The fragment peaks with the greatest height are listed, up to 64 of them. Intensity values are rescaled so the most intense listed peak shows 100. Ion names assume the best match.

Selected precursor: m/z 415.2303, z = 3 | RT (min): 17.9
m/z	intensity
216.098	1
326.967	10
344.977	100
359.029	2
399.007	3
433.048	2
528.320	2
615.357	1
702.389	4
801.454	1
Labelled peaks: y4 at 528.320, y5 at 615.357, y6 at 702.389, y7 at 801.454
Interpretation: VQTNVSSPQKR (0.90)
PTMs: none
Molecular formula: C51H90N18O18
Theoretical neutral mass: 1242.6680 Da
Mass error: +0.8 ppm
Protein: Small ribosomal subunit protein uS12 (rpsL, P0A4A7)
Residues: 34-44
Protein's organism: Streptococcus pneumoniae
Measured neutral mass: 1242.669 Da
Residues the ladder does not order: V1-N4, P8-R11

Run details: Sample species: Streptococcus pneumoniae. Conditions of this sample: strain: CCUG 17113; material: intact cells (surface-shaved peptides); medium: Columbia agar with 5% horse blood; time: 18 h (stationary phase); extract: trypsin surface shaving; method: Orbitrap Fusion Lumos, DDA. The digestion used trypsin.